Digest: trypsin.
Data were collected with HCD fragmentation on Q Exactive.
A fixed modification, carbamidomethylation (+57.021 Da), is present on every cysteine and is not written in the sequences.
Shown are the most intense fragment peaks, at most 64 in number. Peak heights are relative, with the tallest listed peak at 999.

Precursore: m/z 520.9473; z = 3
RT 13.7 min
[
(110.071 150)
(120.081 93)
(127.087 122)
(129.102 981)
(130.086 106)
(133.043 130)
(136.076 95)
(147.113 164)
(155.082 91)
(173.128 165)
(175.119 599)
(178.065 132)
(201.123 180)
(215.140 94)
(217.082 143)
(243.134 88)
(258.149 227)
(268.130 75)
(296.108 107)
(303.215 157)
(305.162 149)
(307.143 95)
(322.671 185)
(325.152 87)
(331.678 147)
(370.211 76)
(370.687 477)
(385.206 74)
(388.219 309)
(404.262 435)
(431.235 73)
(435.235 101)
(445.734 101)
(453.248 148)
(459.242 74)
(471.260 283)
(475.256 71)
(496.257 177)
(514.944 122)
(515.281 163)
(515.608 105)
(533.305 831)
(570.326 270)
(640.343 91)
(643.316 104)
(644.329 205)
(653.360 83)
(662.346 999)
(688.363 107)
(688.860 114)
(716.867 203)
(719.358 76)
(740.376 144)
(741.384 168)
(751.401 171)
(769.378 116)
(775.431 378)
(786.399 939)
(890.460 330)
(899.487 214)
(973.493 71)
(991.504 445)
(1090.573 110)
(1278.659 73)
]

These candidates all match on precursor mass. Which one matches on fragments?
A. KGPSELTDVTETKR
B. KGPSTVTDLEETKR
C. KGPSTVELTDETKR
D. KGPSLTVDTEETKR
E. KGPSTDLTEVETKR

Option: B; peptide: KGPSTVTDLEETKR. Matches (b and y ions) = 9 for A, 21 for B, 13 for C, 11 for D and 10 for E.

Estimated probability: 0.99
Peak assignments:
int(GP-CO): 127.087
int(GP): 155.082
int(TV-CO): 173.128
y1: 175.119
int(TV): 201.123
int(LE-CO): 215.140
int(TD): 217.082
int(LE): 243.134
y4-H2O++: 258.149
y2: 303.215
y5-H2O++: 322.671
y5++: 331.678
b4: 370.211
int(PSTV): 385.206
y6++: 388.219
y3: 404.262
y7++: 445.734
b5-H2O: 453.248
y12+++: 459.242
b5: 471.260
y8++: 496.257
p-H2O+++: 514.944
p-H2O+++ 13C: 515.281
y4: 533.305
b6: 570.326
b7-H2O: 653.360
y5: 662.346
y12++: 688.363
y12++ 13C: 688.860
y13++: 716.867
b8-NH3: 769.378
y6: 775.431
b8: 786.399
y7: 890.460
b9: 899.487
y8-H2O: 973.493
y8: 991.504
y9: 1090.573
y11: 1278.659